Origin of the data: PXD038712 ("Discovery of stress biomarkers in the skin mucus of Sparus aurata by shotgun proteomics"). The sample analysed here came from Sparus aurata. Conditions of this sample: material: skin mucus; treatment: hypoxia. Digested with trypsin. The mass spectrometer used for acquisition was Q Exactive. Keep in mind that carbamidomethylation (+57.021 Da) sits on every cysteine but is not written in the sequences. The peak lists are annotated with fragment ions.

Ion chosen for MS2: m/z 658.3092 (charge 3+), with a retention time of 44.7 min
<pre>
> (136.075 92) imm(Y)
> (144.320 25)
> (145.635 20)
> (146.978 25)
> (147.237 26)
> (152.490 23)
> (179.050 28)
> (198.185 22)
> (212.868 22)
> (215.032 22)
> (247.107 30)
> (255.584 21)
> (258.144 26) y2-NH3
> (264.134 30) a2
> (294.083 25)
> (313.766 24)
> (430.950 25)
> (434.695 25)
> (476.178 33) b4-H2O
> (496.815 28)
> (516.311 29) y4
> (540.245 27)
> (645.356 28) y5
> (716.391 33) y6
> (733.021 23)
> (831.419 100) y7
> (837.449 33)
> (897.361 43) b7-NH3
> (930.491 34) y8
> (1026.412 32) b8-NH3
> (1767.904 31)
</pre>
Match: QYSDKYEEVDAEQLQK (prob. 0.90)
PTMs: none
Formula: C85H129N21O33
Precursor mass error: -0.2 ppm
Backbone bonds with an ion: 5 of 15
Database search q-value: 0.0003
Protein: Zgc:136872 (LOC115565930, A0A671WMB8)
Protein positions: 578-593
Neutral mass: 1971.906 Da